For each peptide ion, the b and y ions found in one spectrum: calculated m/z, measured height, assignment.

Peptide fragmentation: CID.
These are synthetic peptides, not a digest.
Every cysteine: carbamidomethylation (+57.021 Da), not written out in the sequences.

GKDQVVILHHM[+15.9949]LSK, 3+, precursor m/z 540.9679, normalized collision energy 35
174.118[1] [y3^2]
186.124[72] [b2]
215.108[7] [b4^2]
234.145[35] [y2]
247.636[6] [y4^2]
264.642[12] [b5^2]
301.151[41] [b3]
314.177[15] [b6^2]
316.165[14] [y5^2]
347.229[23] [y3]
370.719[44] [b7^2]
384.695[95] [y6^2]
427.261[45] [b8^2]
429.209[10] [b4]
441.237[93] [y7^2]
494.264[45] [y4]
495.790[142] [b9^2]
497.779[121] [y8^2]
547.313[33] [y9^2]
564.320[49] [b10^2]
596.847[81] [y10^2]
627.346[38] [b6]
631.323[139] [y5]
660.876[183] [y11^2]
694.379[109] [b12^2]
718.390[1000] [y12^2]
737.895[192] [b13^2]
740.430[112] [b7]
768.382[193] [y6]
782.437[33] [y13^2]
853.514[80] [b8]
881.466[47] [y7]
990.573[11] [b9]
994.550[20] [y8]
1093.619[12] [y9]
1127.632[2] [b10]
1192.687[2] [y10]
1274.667[2] [b11]

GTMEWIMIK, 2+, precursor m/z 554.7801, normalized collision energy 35
159.076[7] [b2]
260.197[184] [y2]
290.117[27] [b3]
391.237[482] [y3]
410.225[7] [y6^2]
419.159[152] [b4]
475.746[1000] [y7^2]
504.321[310] [y4]
526.269[198] [y8^2]
605.239[152] [b5]
690.401[481] [y5]
718.323[261] [b6]
819.443[383] [y6]
849.363[224] [b7]
950.484[245] [y7]
962.447[320] [b8]
1051.531[1] [y8]

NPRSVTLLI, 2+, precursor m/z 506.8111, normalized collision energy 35
212.103[1] [b2]
228.122[4] [b4^2]
245.186[116] [y2]
328.180[9] [b6^2]
358.270[14] [y3]
368.204[8] [b3]
384.722[125] [b7^2]
401.263[1] [y7^2]
441.264[1000] [b8^2]
449.790[18] [y8^2]
455.236[3] [b4]
459.318[35] [y4]
554.305[46] [b5]
558.386[2] [y5]
645.418[3] [y6]
655.352[39] [b6]
768.436[212] [b7]
801.519[3] [y7]
881.520[114] [b8]
898.572[1] [y8]

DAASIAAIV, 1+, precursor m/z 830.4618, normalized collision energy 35
258.108[2] [b3]
302.207[1] [y3]
345.140[2] [b4]
373.245[2] [y4]
458.225[17] [b5]
486.329[8] [y5]
529.262[41] [b6]
573.361[6] [y6]
600.299[297] [b7]
644.398[5] [y7]
713.383[1000] [b8]
715.435[7] [y8]

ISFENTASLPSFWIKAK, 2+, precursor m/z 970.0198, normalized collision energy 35
346.245[107] [y3]
348.192[18] [b3]
459.329[105] [y4]
477.234[37] [b4]
488.784[12] [y8^2]
545.326[36] [y9^2]
591.277[42] [b5]
624.361[12] [y11^2]
645.408[174] [y5]
692.325[52] [b6]
731.906[142] [y13^2]
763.362[69] [b7]
792.477[102] [y6]
796.428[169] [y14^2]
850.394[63] [b8]
861.448[72] [b15^2]
869.962[180] [y15^2]
879.509[91] [y7]
896.967[49] [b16^2]
913.478[177] [y16^2]
963.478[14] [b9]
976.561[1000] [y8]
1060.531[8] [b10]
1089.646[409] [y9]
1147.563[10] [b11]
1176.678[913] [y10]
1247.715[519] [y11]
1294.631[26] [b12]
1348.762[247] [y12]
1462.805[186] [y13]
1480.711[26] [b13]
1591.848[27] [y14]
1593.795[39] [b14]
1721.890[26] [b15]
1738.916[5] [y15]
1792.927[26] [b16]
1825.948[1] [y16]

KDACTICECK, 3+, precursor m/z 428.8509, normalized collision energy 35
147.113[4] [y1]
158.087[2] [b3^2]
218.597[4] [y3^2]
238.102[3] [b4^2]
244.129[5] [b2]
288.626[30] [b5^2]
298.612[177] [y4^2]
307.143[14] [y2]
315.166[7] [b3]
345.168[633] [b6^2]
355.154[43] [y5^2]
405.678[23] [y6^2]
436.186[54] [y3]
475.197[16] [b4]
485.693[11] [y7^2]
489.705[7] [b8^2]
569.720[38] [b9^2]
576.245[206] [b5]
596.217[1000] [y4]
689.329[66] [b6]
709.301[23] [y5]
810.348[2] [y6]
849.359[2] [b7]

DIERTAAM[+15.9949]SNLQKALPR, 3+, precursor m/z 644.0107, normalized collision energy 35
193.132[1] [y3^2]
229.118[4] [b2]
272.172[35] [y2]
292.698[9] [y5^2]
308.158[2] [b5^2]
358.161[2] [b3]
379.196[5] [b7^2]
385.256[37] [y3]
413.269[12] [y7^2]
452.713[23] [b8^2]
456.293[144] [y4]
470.290[11] [y8^2]
496.229[14] [b9^2]
514.262[22] [b4]
553.251[16] [b10^2]
584.388[160] [y5]
587.324[24] [y10^2]
609.793[41] [b11^2]
615.310[21] [b5]
622.843[1000] [y11^2]
658.361[6] [y12^2]
673.822[7] [b12^2]
686.347[26] [b6]
708.885[8] [y13^2]
712.446[85] [y6]
737.870[5] [b13^2]
757.384[45] [b7]
773.388[34] [b14^2]
786.936[6] [y14^2]
825.531[27] [y7]
829.930[28] [b15^2]
851.457[21] [y15^2]
878.457[6] [b16^2]
904.419[30] [b8]
939.573[8] [y8]
991.451[9] [b9]
1026.605[10] [y9]
1105.494[25] [b10]
1173.641[1] [y10]
1218.578[15] [b11]
1244.678[1] [y11]
1346.637[14] [b12]
1416.763[1] [y13]